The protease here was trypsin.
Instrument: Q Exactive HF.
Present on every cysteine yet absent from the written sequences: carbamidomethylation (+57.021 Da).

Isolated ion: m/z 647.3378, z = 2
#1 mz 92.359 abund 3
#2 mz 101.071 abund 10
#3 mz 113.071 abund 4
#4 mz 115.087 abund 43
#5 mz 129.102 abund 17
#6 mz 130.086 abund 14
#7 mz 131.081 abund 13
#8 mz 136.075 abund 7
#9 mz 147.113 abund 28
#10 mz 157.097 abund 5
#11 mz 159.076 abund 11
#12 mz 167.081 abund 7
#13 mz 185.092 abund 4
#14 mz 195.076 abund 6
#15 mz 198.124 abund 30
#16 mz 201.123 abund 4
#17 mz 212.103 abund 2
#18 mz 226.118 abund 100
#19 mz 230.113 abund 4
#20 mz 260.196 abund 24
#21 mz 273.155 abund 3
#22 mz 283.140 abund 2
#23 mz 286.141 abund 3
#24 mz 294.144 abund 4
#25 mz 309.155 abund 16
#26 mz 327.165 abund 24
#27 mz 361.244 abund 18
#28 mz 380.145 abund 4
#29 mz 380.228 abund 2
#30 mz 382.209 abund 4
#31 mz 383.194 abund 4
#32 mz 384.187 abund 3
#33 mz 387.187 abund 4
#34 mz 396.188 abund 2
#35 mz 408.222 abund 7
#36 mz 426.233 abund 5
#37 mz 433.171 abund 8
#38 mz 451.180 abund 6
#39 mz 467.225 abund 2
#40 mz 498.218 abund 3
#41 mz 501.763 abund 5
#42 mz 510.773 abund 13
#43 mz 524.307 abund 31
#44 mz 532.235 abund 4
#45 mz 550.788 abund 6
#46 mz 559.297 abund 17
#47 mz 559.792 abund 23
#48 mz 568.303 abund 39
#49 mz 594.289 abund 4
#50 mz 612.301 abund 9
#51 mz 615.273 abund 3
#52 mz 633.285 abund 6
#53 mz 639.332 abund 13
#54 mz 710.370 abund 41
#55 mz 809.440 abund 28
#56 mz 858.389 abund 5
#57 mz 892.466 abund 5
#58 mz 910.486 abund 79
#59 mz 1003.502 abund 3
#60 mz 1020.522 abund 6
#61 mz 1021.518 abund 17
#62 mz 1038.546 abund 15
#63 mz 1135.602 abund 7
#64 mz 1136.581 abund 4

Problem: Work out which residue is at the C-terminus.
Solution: It is lysine (K).

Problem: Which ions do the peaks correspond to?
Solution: 147.113 is y1 +K; 260.196 is y2 +L; 361.244 is y3 +T; 524.307 is y4 +Y; 639.332 is y5 +D; 710.370 is y6 +A; 809.440 is y7 +V; 910.486 is y8 +T; 1038.546 is y9 +Q; 1135.602 is y10 +P; 568.303 is y10²⁺; 159.076 is b2 +AS; 384.187 is b4 +PQ; 129.102 is y1-H2O; 130.086 is y1-NH3; 1021.518 is y9-NH3; 510.773 is y9-H2O²⁺; 559.297 is y10-H2O²⁺; 559.792 is y10-NH3²⁺; 467.225 is b5-H2O; 131.081 is a2; 157.097 is SP-CO internal; 167.081 is SP-H2O internal; 185.092 is SP internal; 198.124 is PQ-CO internal; 201.123 is TV internal; 212.103 is QT-H2O internal; 226.118 is PQ internal; 230.113 is QT internal; 286.141 is VAD internal; 309.155 is PQT-H2O internal; 327.165 is PQT internal; 380.145 is DYT internal; 387.187 is TVAD internal; 426.233 is PQTV internal; 451.180 is ADYT internal; 612.301 is PQTVAD internal; 101.071 is Q immonium; 136.075 is Y immonium

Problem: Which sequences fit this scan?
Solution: ASPQTVADYTLK (firm, 99%)

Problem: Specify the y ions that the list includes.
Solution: y1, y2, y3, y4, y5, y6, y7, y8, y9 and y10.

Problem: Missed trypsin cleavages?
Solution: None were missed.

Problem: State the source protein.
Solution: Fructose-bisphosphate aldolase (LOC100818383, I1LJ68), residues 282 to 293; it is shared, with other genes numbering 1.